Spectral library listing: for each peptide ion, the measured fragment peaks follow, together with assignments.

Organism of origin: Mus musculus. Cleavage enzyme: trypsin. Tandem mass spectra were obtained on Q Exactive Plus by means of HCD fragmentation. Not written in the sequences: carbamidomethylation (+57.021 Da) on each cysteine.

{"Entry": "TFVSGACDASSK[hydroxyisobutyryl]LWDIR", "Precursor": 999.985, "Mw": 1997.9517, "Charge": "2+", "peakList": [[101.071, 4], [120.081, 13, "Imm-F"], [133.044, 6, "Imm-C(cam)"], [136.076, 4], [152.109, 2], [159.115, 3, "int VS-CO"], [170.118, 9], [173.472, 8], [173.491, 3], [175.119, 24, "y1"], [177.102, 3], [187.108, 7, "int VS"], [187.144, 6], [216.098, 6, "int SGA"], [219.149, 4, "int FV-CO"], [221.129, 100, "a2"], [226.120, 5, "int VSG-H2O"], [233.126, 3], [244.130, 4, "int VSG"], [247.143, 4, "int FV"], [249.124, 65, "b2"], [271.177, 4, "y2-NH3"], [275.139, 4], [276.065, 5, "int CD"], [288.204, 94, "y2"], [299.136, 4], [347.103, 6, "int ACD"], [348.193, 6, "b3"], [375.168, 4], [386.113, 2], [400.152, 3], [403.231, 12, "y3"], [417.217, 3, "b4-H2O"], [418.213, 3], [473.147, 3], [475.259, 2], [491.153, 4], [544.184, 3], [577.953, 3], [589.313, 17, "y4"], [649.221, 3], [702.396, 14, "y5"], [916.524, 9, "y6"], [926.959, 2], [932.382, 3], [974.378, 2], [1003.567, 16, "y7"], [1004.554, 6], [1027.602, 3], [1053.497, 3], [1090.591, 29, "y8"], [1143.605, 3, "y9-H2O"], [1161.631, 27, "y9"], [1225.536, 3], [1226.546, 5], [1276.643, 19, "y10"], [1436.687, 24, "y11"], [1507.716, 5, "y12"], [1508.728, 8, "y12 isotope"], [1564.736, 15, "y13"], [1651.772, 22, "y14"], [1750.900, 3], [1922.571, 3], [1935.569, 5]]}
Assignment confidence: 0.90

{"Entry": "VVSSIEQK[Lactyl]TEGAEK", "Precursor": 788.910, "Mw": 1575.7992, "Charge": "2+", "peakList": [[129.102, 5, "y1-H2O"], [130.086, 4, "y1-NH3"], [147.113, 9, "y1"], [156.102, 13], [171.150, 100, "a2"], [173.129, 10, "int SI-CO"], [173.475, 5], [175.072, 4, "int SS"], [187.108, 5, "int VS"], [199.145, 57, "b2"], [201.124, 5, "int SI"], [240.099, 4, "int EQ-H2O"], [240.135, 4], [243.134, 5, "int IE"], [256.130, 6], [258.110, 5, "int EQ"], [258.146, 8, "y2-H2O"], [268.167, 6, "b3-H2O"], [270.146, 16, "int SSI-H2O"], [276.158, 9, "y2"], [286.177, 8, "b3"], [288.156, 4, "int SSI"], [312.157, 4], [329.183, 3, "y3-H2O"], [337.188, 11], [347.193, 7, "y3"], [355.200, 17, "b4-H2O"], [369.216, 5], [371.194, 4, "int IEQ"], [373.210, 4, "b4"], [399.189, 4], [404.215, 36, "y4"], [413.204, 5], [417.199, 4, "int SSIE"], [430.233, 3, "int QK[Lactyl]T"], [440.214, 9, "int EQK[Lactyl]-H2O"], [458.225, 5, "int EQK[Lactyl]"], [468.285, 4, "b5-H2O"], [515.247, 5, "y5-H2O"], [524.240, 3], [528.748, 4], [533.258, 23, "y5"], [541.266, 7], [542.259, 3], [559.271, 4, "int EQK[Lactyl]T"], [598.282, 3], [616.296, 4, "y6-H2O"], [634.306, 41, "y6"], [670.308, 5], [727.351, 4], [745.369, 3], [798.367, 4], [816.391, 4], [834.425, 30, "y7"], [944.484, 6], [945.456, 18, "y8-NH3"], [962.484, 23, "y8"], [1056.492, 6], [1073.520, 15, "y9-H2O"], [1091.525, 51, "y9"], [1204.606, 14, "y10"], [1291.640, 12, "y11"], [1360.664, 6, "y12-H2O"], [1378.669, 36, "y12"]]}
Assignment confidence: 0.90